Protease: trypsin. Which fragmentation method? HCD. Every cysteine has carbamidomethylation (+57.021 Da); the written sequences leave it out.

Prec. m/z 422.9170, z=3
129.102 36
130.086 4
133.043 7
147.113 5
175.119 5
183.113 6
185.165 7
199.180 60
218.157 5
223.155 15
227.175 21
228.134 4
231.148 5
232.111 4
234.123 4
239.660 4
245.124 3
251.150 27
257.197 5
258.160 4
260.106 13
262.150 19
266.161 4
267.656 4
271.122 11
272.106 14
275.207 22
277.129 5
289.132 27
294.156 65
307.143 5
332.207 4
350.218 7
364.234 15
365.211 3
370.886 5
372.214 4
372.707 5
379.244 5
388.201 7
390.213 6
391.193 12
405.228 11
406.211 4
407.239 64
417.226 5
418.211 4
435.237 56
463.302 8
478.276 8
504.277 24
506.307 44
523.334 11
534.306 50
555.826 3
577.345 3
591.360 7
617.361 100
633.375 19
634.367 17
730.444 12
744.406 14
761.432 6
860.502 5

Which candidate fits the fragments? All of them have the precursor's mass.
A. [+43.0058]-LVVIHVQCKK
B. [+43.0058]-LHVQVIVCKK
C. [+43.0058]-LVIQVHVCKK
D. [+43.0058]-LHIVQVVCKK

It's D: [+43.0058]-LHIVQVVCKK. Count the b and y ions that match: 4 for A, 7 for B, 6 for C and 13 for D.

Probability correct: 99%
Fragment annotation: 129.10 [a1]; 130.09 [y1-NH3]; 133.04 [Imm-C(cam)]; 147.11 [y1]; 223.16 [internal HI-CO]; 228.13 [internal VQ]; 232.11 [internal VC-CO]; 251.15 [internal HI]; 257.20 [y2-H2O]; 260.11 [internal VC]; 266.16 [a2]; 267.66 [y4++]; 275.21 [y2]; 289.13 [internal CK]; 294.16 [b2]; 350.22 [internal HIV]; 370.89 [y9+++]; 372.71 [y6-NH3++]; 379.24 [a3]; 388.20 [internal VCK]; 407.24 [b3]; 417.23 [y3-H2O]; 418.21 [y3-NH3]; 435.24 [y3]; 478.28 [internal HIVQ]; 506.31 [b4]; 534.31 [y4]; 555.83 [y9++]; 633.38 [y5]; 634.37 [b5]; 744.41 [y6-NH3]; 761.43 [y6]; 860.50 [y7]